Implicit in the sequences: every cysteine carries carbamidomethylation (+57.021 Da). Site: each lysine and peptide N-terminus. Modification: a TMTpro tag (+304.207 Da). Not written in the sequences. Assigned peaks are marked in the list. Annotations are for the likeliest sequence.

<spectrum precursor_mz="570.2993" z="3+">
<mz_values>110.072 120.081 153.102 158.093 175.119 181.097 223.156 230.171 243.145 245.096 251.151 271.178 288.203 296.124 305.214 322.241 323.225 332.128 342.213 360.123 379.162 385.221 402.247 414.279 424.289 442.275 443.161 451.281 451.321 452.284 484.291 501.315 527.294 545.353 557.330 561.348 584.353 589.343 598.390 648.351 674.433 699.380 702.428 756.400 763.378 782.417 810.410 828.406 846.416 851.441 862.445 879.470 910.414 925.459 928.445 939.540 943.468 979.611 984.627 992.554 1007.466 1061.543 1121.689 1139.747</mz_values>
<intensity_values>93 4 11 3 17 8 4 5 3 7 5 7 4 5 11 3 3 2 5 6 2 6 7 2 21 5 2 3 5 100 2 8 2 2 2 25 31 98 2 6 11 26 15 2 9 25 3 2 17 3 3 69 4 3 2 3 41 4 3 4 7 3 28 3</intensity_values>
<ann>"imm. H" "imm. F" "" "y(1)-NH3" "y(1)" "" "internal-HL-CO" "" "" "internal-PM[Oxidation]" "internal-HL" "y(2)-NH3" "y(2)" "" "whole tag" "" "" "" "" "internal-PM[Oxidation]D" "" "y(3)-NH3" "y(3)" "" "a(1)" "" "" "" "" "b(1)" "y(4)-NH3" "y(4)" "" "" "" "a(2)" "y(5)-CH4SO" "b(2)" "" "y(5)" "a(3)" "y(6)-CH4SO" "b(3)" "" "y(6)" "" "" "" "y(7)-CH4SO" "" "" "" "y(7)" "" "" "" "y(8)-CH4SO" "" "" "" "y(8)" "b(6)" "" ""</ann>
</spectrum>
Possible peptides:
#1 FHLPM[Oxidation]DM[Oxidation]VNIR, probability 0.99
Chemical formula: C69[13C]7H122N18[15N]2O20S2 | Cleavages seen: 10 of 10 | Protein match: Nebulin-related-anchoring protein (NRAP, Q86VF7) | Position in protein: 628-638

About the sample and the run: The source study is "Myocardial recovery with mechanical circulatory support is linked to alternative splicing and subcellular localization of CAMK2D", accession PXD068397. The sample is from Homo sapiens. Proteolysis was carried out with trypsin. MS used: Q Exactive HF-X. Peaks come from MaxQuant's processed lists, in which most multiply charged fragments are given as 1+.